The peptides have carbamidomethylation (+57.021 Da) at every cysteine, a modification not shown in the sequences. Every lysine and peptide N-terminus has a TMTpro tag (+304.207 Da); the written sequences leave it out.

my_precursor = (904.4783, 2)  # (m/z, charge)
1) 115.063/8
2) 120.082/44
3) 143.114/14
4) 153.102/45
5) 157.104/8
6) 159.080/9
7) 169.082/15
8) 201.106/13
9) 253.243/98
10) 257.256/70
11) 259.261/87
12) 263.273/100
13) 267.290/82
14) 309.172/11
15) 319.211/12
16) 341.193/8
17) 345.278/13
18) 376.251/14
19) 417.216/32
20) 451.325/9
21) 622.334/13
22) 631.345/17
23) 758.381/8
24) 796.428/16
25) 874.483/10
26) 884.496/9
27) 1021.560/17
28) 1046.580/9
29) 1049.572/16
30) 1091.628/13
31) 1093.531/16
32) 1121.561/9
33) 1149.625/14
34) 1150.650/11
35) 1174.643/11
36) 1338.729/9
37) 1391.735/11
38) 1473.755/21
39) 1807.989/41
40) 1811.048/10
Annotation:
* 417.22 = y(4)
* 376.25 = b(1)
* 874.48 = b(7)
* 1021.56 = b(8)
* 1149.63 = b(10)
* 1391.74 = b(12)
* 120.08 = Imm-F
Peptide: APSLGGSFAGIEPMGL (60%)

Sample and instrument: Source organism: Cricetulus griseus. Sample details: run type: fraction series; strain: CHO-K1 GS; material: cells; extract: tryptic peptides, high pH reversed-phase fraction; fraction: fraction 3. Protease: trypsin. The mass spectrometer was timsTOF Pro.